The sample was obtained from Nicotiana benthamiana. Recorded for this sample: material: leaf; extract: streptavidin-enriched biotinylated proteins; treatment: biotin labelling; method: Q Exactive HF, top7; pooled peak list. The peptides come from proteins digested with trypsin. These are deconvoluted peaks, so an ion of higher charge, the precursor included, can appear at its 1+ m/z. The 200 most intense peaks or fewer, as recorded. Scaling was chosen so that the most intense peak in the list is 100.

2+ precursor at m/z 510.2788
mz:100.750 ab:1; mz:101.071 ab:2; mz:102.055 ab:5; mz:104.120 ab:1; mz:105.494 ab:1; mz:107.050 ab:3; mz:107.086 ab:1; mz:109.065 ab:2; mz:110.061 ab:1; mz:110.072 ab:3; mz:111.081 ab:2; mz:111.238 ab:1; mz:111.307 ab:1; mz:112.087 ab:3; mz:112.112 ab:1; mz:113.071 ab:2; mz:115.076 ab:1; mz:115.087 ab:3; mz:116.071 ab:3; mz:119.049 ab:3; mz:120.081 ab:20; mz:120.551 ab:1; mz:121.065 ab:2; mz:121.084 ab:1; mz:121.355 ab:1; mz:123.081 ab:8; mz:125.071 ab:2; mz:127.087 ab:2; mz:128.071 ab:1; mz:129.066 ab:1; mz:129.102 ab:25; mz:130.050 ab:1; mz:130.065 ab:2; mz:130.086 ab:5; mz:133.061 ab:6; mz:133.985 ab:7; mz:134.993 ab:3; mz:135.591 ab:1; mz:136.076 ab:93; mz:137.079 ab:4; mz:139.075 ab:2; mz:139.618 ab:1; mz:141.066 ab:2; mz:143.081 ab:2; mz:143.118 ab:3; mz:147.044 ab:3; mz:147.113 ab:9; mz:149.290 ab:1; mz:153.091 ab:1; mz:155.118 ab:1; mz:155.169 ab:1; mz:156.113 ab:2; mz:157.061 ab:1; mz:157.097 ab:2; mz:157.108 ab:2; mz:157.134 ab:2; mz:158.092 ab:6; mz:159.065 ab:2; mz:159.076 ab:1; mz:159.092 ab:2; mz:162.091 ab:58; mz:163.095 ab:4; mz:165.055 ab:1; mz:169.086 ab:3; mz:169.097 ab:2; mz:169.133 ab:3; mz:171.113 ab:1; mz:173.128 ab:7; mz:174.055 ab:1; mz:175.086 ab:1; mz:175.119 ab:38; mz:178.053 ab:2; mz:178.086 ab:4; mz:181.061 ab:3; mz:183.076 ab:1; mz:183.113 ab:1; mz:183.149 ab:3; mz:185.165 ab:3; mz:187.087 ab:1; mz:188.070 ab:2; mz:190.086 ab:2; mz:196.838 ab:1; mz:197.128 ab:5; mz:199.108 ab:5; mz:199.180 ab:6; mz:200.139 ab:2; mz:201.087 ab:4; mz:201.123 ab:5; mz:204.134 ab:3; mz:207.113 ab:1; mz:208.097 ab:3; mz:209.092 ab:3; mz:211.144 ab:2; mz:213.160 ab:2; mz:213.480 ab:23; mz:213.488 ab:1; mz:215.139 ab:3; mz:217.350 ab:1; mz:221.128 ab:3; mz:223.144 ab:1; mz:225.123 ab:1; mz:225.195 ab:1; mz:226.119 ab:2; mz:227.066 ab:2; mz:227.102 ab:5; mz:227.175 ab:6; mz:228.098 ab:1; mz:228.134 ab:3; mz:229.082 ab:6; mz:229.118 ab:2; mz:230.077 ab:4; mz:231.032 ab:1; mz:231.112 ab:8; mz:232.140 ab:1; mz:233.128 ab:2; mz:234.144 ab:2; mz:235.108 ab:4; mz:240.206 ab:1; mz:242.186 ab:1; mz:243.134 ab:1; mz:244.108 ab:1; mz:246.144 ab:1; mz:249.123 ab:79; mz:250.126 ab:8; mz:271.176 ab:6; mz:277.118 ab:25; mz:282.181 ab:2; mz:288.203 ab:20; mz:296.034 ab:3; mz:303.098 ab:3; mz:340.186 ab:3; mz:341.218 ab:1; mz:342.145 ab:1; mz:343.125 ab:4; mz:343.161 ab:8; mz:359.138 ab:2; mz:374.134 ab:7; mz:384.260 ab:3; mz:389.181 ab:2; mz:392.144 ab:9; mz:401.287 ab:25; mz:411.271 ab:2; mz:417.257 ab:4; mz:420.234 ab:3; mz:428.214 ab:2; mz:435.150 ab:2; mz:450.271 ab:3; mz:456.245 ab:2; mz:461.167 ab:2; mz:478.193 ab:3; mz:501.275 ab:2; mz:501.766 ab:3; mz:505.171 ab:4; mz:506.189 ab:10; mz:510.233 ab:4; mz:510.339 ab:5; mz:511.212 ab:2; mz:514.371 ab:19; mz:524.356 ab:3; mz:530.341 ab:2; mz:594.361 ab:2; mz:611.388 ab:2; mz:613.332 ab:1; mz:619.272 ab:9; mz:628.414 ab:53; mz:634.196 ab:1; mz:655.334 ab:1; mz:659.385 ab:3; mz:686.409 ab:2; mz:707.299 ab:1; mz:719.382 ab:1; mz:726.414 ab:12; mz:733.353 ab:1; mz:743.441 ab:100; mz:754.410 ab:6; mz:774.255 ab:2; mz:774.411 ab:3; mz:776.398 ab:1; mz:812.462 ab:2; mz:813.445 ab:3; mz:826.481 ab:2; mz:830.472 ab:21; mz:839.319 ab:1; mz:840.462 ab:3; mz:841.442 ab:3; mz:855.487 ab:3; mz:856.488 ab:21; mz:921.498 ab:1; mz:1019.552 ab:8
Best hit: [Delta:H(2)C(2)]-YSDNLILR (fairly high, 90%)
Calculated monoisotopic mass: 1018.5447 Da
Error: -1.7 ppm
Intensity explained: 61%
Bonds covered: 7 of 7
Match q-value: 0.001
Neutral mass: 1018.543 Da
Fragment annotation: 175.119: y1 +R, 288.203: y2 +L, 401.287: y3 +I, 514.371: y4 +L, 628.414: y5 +N, 743.441: y6 +D, 830.472: y7 +S, 190.086: b1 +[Delta:H(2)C(2)]-Y, 277.118: b2 +S, 392.144: b3 +D, 506.189: b4 +N, 619.272: b5 +L, 157.108: y1-H2O, 158.092: y1-NH3, 271.176: y2-NH3, 384.260: y3-NH3, 611.388: y5-NH3, 726.414: y6-NH3, 812.462: y7-H2O, 813.445: y7-NH3, 374.134: b3-H2O, 162.091: a1, 249.123: a2, 478.193: a4, 501.275: precursor-H2O²⁺, 501.766: precursor-NH3²⁺, 1019.552: precursor, 199.180: internal LI-CO, 200.139: internal NL-CO, 227.175: internal LI, 228.134: internal NL, 230.077: internal DN, 341.218: internal NLI, 343.161: internal DNL, 456.245: internal DNLI, 112.087: imm. R-NH3, 136.076: imm. Y, 137.079: imm. Y M+1, 163.095: a1 M+1, 250.126: a2 M+1